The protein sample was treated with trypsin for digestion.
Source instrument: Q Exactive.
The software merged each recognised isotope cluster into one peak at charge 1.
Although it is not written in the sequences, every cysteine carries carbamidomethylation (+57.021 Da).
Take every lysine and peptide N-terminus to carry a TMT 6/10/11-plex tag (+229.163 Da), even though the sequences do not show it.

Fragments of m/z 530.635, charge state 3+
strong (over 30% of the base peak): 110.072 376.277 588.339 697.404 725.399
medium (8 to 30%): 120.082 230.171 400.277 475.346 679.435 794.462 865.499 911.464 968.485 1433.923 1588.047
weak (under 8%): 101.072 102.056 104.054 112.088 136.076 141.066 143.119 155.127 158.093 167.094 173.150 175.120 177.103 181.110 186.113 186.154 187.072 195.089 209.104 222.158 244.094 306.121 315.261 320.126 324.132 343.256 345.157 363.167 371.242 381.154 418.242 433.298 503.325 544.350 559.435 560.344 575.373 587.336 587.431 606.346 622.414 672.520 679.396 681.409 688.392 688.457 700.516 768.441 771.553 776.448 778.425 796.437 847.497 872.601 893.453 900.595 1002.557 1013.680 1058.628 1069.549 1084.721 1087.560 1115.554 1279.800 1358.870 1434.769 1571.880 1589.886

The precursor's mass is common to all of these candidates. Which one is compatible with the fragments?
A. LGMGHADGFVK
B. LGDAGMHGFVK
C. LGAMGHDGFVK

Candidate A: LGMGHADGFVK. Totals of matched b and y ions: 15 for A, 9 for B and 11 for C.

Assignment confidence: 99%
Fragment ions:
104.05: M immonium
110.07: H immonium
120.08: F immonium
167.09: internal GH-CO
181.11: internal HA-CO
187.07: internal AD
195.09: internal GH
209.10: internal HA
230.17: cleaved tag
244.09: internal ADG
315.26: a1
320.13: internal DGF
324.13: internal HAD
343.26: b1
376.28: y1
381.15: internal GHAD
400.28: b2
475.35: y2
503.33: a3
560.34: a4
588.34: b4
622.41: y3
679.44: y4
697.40: a5
725.40: b5
768.44: a6
776.45: y5-H2O
778.43: b6-H2O
794.46: y5
796.44: b6
847.50: y6-H2O
865.50: y6
893.45: b7-H2O
911.46: b7
968.49: b8
1002.56: y7
1087.56: a9
1115.55: b9
1589.89: precursor